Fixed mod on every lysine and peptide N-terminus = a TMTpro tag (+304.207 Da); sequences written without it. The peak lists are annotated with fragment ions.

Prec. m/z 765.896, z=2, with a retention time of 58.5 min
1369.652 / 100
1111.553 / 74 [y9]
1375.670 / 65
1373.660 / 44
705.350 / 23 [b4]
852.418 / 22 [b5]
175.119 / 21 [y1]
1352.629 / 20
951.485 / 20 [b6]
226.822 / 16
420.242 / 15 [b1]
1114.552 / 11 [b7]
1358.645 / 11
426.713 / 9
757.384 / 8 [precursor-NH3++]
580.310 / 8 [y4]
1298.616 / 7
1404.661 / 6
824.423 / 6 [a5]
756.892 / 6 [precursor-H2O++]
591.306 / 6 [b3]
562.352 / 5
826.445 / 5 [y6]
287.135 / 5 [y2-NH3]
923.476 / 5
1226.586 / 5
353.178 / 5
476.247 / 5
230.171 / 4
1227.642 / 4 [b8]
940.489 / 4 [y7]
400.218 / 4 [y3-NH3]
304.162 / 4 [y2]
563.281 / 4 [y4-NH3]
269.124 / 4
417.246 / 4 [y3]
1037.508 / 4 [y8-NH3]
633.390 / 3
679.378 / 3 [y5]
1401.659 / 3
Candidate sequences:
1. DGNNFVYIER	0.99
Chemical formula: C62[13C]7H104N16[15N]2O21
Theoretical neutral mass: 1529.7799 Da
Matched intensity: 45%
Backbone bonds with an ion: 8 of 9
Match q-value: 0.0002
Precursor neutral mass: 1529.777 Da

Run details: Cleavage enzyme: trypsin. Analysis was carried out on Orbitrap Fusion Lumos.